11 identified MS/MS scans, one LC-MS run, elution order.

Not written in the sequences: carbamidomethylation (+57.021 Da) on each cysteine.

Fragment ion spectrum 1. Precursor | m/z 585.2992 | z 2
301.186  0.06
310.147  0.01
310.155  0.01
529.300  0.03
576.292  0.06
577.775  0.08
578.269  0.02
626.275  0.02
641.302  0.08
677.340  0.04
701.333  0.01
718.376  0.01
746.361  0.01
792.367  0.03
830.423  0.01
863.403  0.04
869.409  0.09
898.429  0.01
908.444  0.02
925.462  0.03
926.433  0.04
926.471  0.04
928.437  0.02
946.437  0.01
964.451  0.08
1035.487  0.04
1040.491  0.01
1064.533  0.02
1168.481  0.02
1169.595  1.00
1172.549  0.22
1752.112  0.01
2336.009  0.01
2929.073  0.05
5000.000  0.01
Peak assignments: 1169.595 parent+; 869.409 b8+; 641.302 b6+; 576.292 parent-H2O++; 301.186 y3+; 926.433 b9+; 926.471 y9+; 529.300 y5+; 908.444 y9-H2O+; 1064.533 y10-H2O+; 701.333 y7+
Match: SRPQGDLDGPK
Assignment confidence: 99%
Monoisotopic mass: 1168.5836 Da

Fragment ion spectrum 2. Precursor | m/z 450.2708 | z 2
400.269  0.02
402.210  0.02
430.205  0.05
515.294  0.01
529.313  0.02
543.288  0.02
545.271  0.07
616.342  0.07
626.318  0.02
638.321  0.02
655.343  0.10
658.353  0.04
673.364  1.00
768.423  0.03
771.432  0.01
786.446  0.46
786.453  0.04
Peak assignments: 673.364 y6+; 786.446 y7+; 655.343 y6-H2O+; 616.342 y5+; 430.205 int GSER; 529.313 y4+; 400.269 y3+
Match: ILGSERPK
Assignment confidence: 99%
Monoisotopic mass: 898.5236 Da

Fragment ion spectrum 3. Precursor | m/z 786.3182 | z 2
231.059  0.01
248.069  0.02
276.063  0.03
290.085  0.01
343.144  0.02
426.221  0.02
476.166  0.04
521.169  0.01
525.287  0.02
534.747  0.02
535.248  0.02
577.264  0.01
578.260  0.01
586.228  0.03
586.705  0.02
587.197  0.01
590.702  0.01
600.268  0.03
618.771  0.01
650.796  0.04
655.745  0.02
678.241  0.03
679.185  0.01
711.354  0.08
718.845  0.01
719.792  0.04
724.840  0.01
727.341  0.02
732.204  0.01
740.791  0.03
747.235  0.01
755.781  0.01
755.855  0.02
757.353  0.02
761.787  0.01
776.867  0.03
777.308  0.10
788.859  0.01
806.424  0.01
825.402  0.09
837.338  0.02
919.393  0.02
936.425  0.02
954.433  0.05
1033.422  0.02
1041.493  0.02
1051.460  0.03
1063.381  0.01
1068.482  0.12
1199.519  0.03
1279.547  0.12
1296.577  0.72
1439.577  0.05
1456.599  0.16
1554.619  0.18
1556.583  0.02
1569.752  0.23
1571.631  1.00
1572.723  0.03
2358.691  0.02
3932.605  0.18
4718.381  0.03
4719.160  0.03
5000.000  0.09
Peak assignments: 1571.631 parent+; 1296.577 y11+; 1456.599 y12+; 1068.482 y9+; 1279.547 y11-NH3+; 777.308 parent-H2O++; 825.402 y7+; 711.354 y6+; 1439.577 y12-NH3+; 954.433 y8+; 719.792 y12-H2O++; 600.268 y10++; 586.228 int PMNEN; 1199.519 y10+; 276.063 b2+; 1051.460 y9-NH3+; 525.287 y4+; 343.144 int PMN; 426.221 y3+; 936.425 y8-H2O+; 535.248 y9++ isotope; 248.069 a2+; 534.747 y9++; 747.235 b6+
Match: DCPMNENGEVNHR
Assignment confidence: 99%
Monoisotopic mass: 1570.6253 Da

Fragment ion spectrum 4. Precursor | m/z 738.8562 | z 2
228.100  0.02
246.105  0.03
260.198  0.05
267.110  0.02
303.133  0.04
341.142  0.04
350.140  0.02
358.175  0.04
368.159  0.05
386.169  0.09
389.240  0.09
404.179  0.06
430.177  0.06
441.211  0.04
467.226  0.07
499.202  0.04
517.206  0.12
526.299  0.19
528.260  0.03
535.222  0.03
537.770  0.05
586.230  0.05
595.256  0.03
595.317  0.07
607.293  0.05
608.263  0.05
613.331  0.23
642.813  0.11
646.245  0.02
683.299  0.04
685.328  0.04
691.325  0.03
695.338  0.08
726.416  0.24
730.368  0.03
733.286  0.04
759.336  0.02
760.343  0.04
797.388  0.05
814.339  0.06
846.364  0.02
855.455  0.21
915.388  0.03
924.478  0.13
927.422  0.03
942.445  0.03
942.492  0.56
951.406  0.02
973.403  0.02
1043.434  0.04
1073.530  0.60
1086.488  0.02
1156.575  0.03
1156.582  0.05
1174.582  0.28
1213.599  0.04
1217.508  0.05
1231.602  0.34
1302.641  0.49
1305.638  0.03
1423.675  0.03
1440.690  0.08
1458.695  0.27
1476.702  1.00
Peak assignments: 1476.702 parent+; 1073.530 y9+; 942.492 y8+; 1302.641 y12+; 1231.602 y11+; 1174.582 y10+; 726.416 y6+; 613.331 y5+; 855.455 y7+; 526.299 y4+; 924.478 y8-H2O+; 517.206 b6-H2O+; 642.813 y12-H2O++; 389.240 y3+; 386.169 b5-H2O+; 695.338 y13++; 467.226 int ELSH; 595.317 y5-H2O+; 404.179 b5+; 260.198 y2+; 1217.508 b12+; 607.293 y11-H2O++; 733.286 b8-H2O+; 1213.599 y11-H2O+; 303.133 b4+; 535.222 b6+; 528.260 y9-H2O++; 1156.575 y10-H2O+; 246.105 b3+; 267.110 int HE; 951.406 b10+; 846.364 b9-H2O+; 228.100 b3-H2O+
Match: SSAGTMSELSHELK
Assignment confidence: 99%
Monoisotopic mass: 1475.6926 Da

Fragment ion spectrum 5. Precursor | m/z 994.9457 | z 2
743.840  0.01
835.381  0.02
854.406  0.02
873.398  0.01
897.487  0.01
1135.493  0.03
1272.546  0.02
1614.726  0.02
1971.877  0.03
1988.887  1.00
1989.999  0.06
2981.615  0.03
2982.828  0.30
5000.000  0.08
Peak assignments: 1988.887 parent+; 1135.493 y10+; 1272.546 y11+; 835.381 y7+; 854.406 b7+; 743.840 y13++
Match: LMEETLHNADISEEDSR
Assignment confidence: 90%
Monoisotopic mass: 1987.8793 Da

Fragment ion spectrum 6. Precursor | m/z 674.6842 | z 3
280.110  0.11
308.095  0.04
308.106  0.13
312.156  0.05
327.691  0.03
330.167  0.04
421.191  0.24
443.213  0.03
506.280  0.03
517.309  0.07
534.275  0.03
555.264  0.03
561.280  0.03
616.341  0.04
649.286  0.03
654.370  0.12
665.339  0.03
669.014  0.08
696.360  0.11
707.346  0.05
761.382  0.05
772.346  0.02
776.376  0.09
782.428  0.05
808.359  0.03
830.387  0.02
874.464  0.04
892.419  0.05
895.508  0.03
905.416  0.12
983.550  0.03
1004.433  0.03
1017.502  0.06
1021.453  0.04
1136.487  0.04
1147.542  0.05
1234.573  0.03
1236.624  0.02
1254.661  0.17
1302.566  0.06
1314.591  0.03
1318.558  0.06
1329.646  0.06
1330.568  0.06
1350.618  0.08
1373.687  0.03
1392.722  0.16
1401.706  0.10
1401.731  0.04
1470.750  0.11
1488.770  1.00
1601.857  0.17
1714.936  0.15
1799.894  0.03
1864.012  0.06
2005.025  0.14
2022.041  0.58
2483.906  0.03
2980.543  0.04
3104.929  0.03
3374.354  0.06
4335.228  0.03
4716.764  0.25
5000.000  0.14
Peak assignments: 1488.770 y13+; 2022.041 parent+; 421.191 b3+; 1254.661 y11+; 1601.857 y14+; 1714.936 y15+; 308.106 b2+; 654.370 y5+; 1470.750 y13-H2O+; 696.360 y12++; 280.110 a2+; 669.014 parent-NH3+++; 517.309 y4+; 782.428 y6+; 555.264 b10-H2O++; 506.280 a4+; 895.508 y7+; 327.691 y5++; 534.275 b4+
Match: CFLLPHGSQSLQHQITR
Assignment confidence: 99%
Monoisotopic mass: 2021.0265 Da
Looks chimeric with: LSELECVNVER (2+, m/z 674.34): 330.167 b3+; 616.341 y5+; 776.376 y6+; 905.416 y7+; 1147.542 y9+; 1234.573 y10+

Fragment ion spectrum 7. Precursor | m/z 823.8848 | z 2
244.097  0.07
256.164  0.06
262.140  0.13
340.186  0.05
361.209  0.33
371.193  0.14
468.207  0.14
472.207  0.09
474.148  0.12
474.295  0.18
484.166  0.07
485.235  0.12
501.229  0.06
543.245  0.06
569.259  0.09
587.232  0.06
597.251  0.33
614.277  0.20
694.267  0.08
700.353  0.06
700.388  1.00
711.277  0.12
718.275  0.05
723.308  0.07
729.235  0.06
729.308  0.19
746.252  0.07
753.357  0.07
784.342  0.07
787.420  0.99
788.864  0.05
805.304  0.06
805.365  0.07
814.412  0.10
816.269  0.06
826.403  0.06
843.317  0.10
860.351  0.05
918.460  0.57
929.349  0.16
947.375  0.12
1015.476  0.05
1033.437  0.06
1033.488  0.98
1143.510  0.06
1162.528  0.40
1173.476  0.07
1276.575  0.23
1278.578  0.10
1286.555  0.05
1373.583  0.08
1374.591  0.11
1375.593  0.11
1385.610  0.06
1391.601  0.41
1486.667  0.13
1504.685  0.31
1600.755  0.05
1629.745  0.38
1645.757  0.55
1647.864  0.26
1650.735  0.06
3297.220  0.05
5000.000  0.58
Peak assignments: 700.388 y6+; 787.420 y7+; 1033.488 y9+; 918.460 y8+; 1391.601 y12+; 1162.528 y10+; 361.209 y3+; 597.251 b6-NH3+; 1504.685 y13+; 1276.575 y11+; 614.277 b6+; 729.308 b7+; 474.295 y4+; 371.193 b4+; 468.207 b5-NH3+; 1486.667 y13-H2O+; 262.140 y2+; 947.375 b9+; 474.148 int DNED; 485.235 b5+; 1375.593 y12-H2O+ 2nd isotope; 1374.591 y12-H2O+ isotope; 843.317 b8-NH3+; 472.207 int IDNE; 1373.583 y12-H2O+; 1173.476 b11+; 256.164 b3+; 340.186 int PEI; 1286.555 b12+; 1015.476 y9-H2O+; 860.351 b8+
Match: AAIDNEDMSPEIVDK
Assignment confidence: 99%
Monoisotopic mass: 1645.7505 Da

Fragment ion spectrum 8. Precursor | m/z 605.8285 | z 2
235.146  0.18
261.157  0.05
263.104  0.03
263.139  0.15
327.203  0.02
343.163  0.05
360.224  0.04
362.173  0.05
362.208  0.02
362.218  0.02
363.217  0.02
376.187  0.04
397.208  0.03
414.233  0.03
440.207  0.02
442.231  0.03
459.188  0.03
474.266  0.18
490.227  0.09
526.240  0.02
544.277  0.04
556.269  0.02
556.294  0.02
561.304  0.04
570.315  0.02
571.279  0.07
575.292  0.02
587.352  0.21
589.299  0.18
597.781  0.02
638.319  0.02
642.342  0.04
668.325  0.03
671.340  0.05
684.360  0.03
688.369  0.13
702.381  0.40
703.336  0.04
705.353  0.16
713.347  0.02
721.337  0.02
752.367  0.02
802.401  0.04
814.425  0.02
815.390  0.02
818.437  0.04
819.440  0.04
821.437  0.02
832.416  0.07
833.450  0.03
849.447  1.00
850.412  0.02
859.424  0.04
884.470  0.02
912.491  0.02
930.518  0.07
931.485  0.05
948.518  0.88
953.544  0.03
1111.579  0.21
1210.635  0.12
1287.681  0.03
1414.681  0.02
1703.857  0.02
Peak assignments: 849.447 y7+; 948.518 y8+; 702.381 y6+; 1111.579 y9+; 587.352 y5+; 235.146 a2+; 474.266 y4+; 263.139 b2+; 490.227 int FDLN; 832.416 y7-NH3+; 931.485 y8-NH3+; 362.173 int VFD; 343.163 int DLN; 261.157 y2+; 360.224 y3+; 376.187 int FDL; 442.231 int DLNV; 263.104 int FD; 362.208 b3+; 327.203 int LNV; 556.294 y9++
Match: VYVFDLNVNK
Assignment confidence: 99%
Monoisotopic mass: 1209.6394 Da

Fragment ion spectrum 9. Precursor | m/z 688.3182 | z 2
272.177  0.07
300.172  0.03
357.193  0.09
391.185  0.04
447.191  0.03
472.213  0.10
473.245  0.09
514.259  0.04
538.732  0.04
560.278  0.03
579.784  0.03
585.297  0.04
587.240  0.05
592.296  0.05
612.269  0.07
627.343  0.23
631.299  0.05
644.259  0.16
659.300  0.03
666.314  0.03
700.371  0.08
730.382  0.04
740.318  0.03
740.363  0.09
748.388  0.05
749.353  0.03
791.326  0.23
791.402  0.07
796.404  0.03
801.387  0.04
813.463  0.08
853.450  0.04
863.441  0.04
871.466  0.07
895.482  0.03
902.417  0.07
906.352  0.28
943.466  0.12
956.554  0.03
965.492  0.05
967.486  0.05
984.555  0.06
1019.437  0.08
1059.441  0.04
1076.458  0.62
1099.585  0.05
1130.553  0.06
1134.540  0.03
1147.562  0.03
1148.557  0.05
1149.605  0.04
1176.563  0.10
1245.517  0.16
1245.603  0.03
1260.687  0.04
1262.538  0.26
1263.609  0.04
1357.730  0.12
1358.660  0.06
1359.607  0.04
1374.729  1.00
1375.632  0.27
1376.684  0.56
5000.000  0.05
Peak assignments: 1076.458 y9+; 906.352 y7+; 1262.538 y10+; 791.326 y6+; 644.259 y5+; 1245.517 y10-NH3+; 472.213 y3+; 357.193 b3+; 1019.437 y8+; 272.177 a2+; 587.240 y4+; 538.732 y9++; 1059.441 y9-NH3+; 585.297 b5+; 300.172 b2+
Match: IWGLDFGDCHR
Assignment confidence: 99%
Monoisotopic mass: 1374.6139 Da
Looks chimeric with: LIDSMLNINPSR (2+, m/z 686.87): 473.245 y4+; 560.278 b5+; 700.371 y6+; 813.463 y7+

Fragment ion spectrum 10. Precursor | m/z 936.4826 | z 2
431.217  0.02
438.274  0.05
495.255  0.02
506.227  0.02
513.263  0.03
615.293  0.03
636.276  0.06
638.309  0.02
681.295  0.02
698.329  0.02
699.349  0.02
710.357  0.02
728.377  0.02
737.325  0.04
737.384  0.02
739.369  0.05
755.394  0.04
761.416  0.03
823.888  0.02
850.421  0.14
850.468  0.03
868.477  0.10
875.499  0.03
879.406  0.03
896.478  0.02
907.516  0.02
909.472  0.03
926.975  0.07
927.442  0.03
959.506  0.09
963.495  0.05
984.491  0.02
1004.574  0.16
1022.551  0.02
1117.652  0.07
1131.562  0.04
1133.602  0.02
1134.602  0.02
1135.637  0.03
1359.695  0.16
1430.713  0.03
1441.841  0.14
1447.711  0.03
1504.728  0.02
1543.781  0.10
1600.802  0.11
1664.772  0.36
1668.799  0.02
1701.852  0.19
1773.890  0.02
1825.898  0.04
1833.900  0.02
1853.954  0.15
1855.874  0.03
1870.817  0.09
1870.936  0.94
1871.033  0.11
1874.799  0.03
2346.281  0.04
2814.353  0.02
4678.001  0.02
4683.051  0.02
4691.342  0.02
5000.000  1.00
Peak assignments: 1701.852 y16+; 1359.695 y12+; 1600.802 y15+; 1543.781 y14+; 636.276 y5+; 739.369 b8+; 963.495 y8+; 737.325 y6+; 1135.637 b12+; 513.263 b6+; 909.472 b10+; 1134.602 y10+ isotope; 1133.602 y10+; 1022.551 b11+; 495.255 b6-H2O+
Match: VATGPSPEGLLLTCVDSR
Assignment confidence: 99%
Monoisotopic mass: 1870.9459 Da

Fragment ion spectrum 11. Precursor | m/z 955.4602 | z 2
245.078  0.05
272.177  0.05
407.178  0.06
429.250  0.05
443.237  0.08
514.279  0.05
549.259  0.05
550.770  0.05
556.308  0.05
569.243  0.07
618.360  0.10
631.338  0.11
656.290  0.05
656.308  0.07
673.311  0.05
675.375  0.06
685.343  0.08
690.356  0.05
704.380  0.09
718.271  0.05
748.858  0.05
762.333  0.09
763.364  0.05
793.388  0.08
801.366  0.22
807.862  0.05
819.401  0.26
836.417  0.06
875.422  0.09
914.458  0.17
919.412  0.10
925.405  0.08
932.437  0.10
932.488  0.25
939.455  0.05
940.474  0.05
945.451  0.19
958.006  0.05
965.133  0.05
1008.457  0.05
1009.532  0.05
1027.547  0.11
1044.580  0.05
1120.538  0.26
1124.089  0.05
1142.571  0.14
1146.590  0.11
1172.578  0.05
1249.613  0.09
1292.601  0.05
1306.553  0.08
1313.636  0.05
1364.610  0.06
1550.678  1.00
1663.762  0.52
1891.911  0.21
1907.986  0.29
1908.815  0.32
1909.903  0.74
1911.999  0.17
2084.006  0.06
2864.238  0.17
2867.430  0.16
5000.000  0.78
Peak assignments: 1550.678 y13+; 1909.903 parent+; 1663.762 y14+; 631.338 y5+; 1306.553 y11+; 429.250 int LPFA
Match: VFLPFADNMEDVDEIR
Assignment confidence: 90%
Monoisotopic mass: 1908.8928 Da

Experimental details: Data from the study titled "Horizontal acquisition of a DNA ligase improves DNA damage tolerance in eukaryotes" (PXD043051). The sample derives from Adineta vaga. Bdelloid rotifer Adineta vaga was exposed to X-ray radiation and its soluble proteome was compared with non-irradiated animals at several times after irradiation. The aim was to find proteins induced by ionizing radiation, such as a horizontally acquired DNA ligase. The sample: material: whole animal soluble protein extract. Digestion of the proteins employed trypsin. Mass spectrometer: timsTOF Pro.